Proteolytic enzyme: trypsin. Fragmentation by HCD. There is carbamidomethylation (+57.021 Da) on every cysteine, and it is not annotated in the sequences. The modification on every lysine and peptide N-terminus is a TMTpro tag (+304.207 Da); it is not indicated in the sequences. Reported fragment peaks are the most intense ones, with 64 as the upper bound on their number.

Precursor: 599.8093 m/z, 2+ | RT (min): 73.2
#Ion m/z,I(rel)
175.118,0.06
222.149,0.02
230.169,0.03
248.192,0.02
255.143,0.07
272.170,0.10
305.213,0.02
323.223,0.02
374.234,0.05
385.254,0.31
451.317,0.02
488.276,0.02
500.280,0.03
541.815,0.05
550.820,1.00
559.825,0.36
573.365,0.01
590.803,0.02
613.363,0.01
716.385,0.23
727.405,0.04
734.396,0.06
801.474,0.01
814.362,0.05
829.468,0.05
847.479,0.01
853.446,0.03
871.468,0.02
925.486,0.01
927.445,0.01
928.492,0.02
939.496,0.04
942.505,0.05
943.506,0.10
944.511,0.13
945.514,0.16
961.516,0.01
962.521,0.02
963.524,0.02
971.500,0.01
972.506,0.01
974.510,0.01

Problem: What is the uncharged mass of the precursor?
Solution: In daltons, 1197.604, from (m/z − 1.00728) × 2.

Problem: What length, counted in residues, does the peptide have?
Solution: Number of residues: 7.

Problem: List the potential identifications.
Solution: S[+79.9663]NIDIPR (99%)

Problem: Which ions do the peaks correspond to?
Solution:
550.820 → precursor-H3PO4++
385.254 → y3
716.385 → b4-H3PO4
272.170 → y2
255.143 → y2-NH3
175.118 → y1
814.362 → b4
829.468 → b5-H3PO4
727.405 → y6
500.280 → y4
305.213 → intact tag
488.276 → b2-H3PO4
590.803 → precursor-H2O++
927.445 → b5
613.363 → y5